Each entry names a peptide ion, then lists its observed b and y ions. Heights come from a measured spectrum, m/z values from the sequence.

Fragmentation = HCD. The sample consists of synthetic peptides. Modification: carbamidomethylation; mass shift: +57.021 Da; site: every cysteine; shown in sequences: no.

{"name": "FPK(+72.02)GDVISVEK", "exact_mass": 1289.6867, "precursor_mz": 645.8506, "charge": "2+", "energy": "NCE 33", "mz": [147.113, 245.128, 276.155, 375.224, 445.245, 462.256, 502.266, 523.790, 572.316, 575.340, 617.293, 674.408, 716.361, 846.457, 1046.573, 1143.626], "intensity": [349, 101, 168, 58, 225, 158, 34, 51, 999, 45, 50, 50, 44, 341, 357, 78], "ion": ["y1", "b2", "y2", "y3", "b3", "y4", "b4", "y9 2+", "y10 2+", "y5", "b5", "y6", "b6", "y8", "y9", "y10"]}

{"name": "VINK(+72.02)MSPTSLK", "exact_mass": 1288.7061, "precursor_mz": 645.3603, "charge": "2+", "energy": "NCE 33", "mz": [147.113, 213.160, 260.197, 327.203, 347.229, 448.277, 482.263, 527.319, 539.284, 545.329, 632.361, 745.391, 763.402, 963.518, 1077.561, 1190.645], "intensity": [226, 355, 103, 133, 167, 41, 100, 189, 105, 639, 811, 53, 910, 410, 999, 65], "ion": ["y1", "b2", "y2", "b3", "y3", "y4", "y8 2+", "b4", "y9 2+", "y5", "y6", "b6", "y7", "y8", "y9", "y10"]}

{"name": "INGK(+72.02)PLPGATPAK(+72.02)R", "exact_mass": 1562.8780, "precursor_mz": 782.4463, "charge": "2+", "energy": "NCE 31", "mz": [175.119, 228.134, 285.156, 375.235, 435.246, 485.272, 511.287, 543.325, 582.325, 595.332, 640.372, 644.373, 695.409, 715.410, 772.431, 869.484, 920.520, 982.568, 1021.568, 1079.621, 1336.758], "intensity": [197, 149, 98, 738, 185, 126, 59, 92, 4, 14, 59, 66, 15, 15, 19, 526, 9, 69, 23, 999, 21], "ion": ["y1", "b2", "b3", "y2", "y8 2+", "b4", "b10 2+", "y4", "b5", "b12 2+", "y11 2+", "y5", "b6", "y6", "y7", "y8", "b9", "y9", "b10", "y10", "y12"]}

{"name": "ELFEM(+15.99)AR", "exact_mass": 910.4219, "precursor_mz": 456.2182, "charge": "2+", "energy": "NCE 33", "mz": [175.119, 243.134, 246.156, 261.621, 335.155, 390.202, 393.191, 522.234, 669.302, 782.387], "intensity": [335, 143, 263, 23, 237, 27, 578, 999, 861, 35], "ion": ["y1", "b2", "y2", "y4 2+", "y5 2+", "b3", "y3", "y4", "y5", "y6"]}

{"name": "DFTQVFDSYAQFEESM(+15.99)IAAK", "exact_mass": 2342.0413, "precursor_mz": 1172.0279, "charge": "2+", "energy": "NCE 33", "mz": [147.113, 218.150, 263.103, 289.187, 364.150, 402.271, 492.209, 549.307, 591.277, 636.339, 765.381, 894.424, 1041.492, 1169.551, 1240.588, 1752.779], "intensity": [198, 200, 999, 274, 435, 102, 442, 131, 352, 275, 278, 164, 311, 205, 286, 283], "ion": ["y1", "y2", "b2", "y3", "b3", "y4", "b4", "y5", "b5", "y6", "y7", "y8", "y9", "y10", "y11", "y15"]}

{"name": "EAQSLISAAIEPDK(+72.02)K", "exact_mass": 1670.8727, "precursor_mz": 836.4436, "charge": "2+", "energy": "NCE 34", "mz": [147.113, 201.087, 329.146, 347.229, 416.178, 462.256, 529.262, 559.309, 642.346, 688.351, 801.435, 871.452, 872.472, 943.509, 1030.542, 1143.626, 1256.710, 1343.742], "intensity": [92, 36, 104, 478, 65, 40, 75, 999, 31, 183, 110, 28, 176, 124, 510, 334, 57, 94], "ion": ["y1", "b2", "b3", "y2", "b4", "y3", "b5", "y4", "b6", "y5", "y6", "b9", "y7", "y8", "y9", "y10", "y11", "y12"]}

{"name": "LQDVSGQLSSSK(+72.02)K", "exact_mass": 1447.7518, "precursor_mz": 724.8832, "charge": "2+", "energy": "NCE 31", "mz": [147.113, 242.150, 347.229, 357.177, 425.237, 434.261, 453.748, 456.245, 521.293, 543.277, 546.798, 600.299, 608.325, 668.341, 721.409, 841.441, 849.468, 906.489, 993.521, 1092.589, 1102.537, 1207.616, 1302.654, 1335.675], "intensity": [230, 932, 155, 999, 17, 117, 5, 118, 253, 47, 6, 21, 423, 78, 264, 13, 39, 393, 899, 255, 55, 827, 8, 28], "ion": ["y1", "b2", "y2", "b3", "y7 2+", "y3", "y8 2+", "b4", "y4", "b5", "y10 2+", "b6", "y5", "y12 2+", "y6", "b8", "y7", "y8", "y9", "y10", "b11", "y11", "b12", "y12"]}

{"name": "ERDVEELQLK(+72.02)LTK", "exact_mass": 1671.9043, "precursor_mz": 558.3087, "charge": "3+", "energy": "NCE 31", "mz": [147.113, 248.160, 281.184, 286.151, 361.245, 379.669, 401.178, 458.297, 500.241, 500.246, 561.361, 629.289, 656.841, 674.445, 758.332, 802.503, 871.416, 915.587, 999.474, 1044.630, 1112.558, 1312.674], "intensity": [999, 182, 87, 47, 109, 29, 35, 39, 100, 100, 115, 166, 29, 260, 446, 198, 158, 66, 58, 13, 55, 12], "ion": ["y1", "y2", "y4 2+", "b2", "y3", "b6 2+", "b3", "y7 2+", "b8 2+", "b4", "y4", "b5", "b10 2+", "y5", "b6", "y6", "b7", "y7", "b8", "y8", "b9", "b10"]}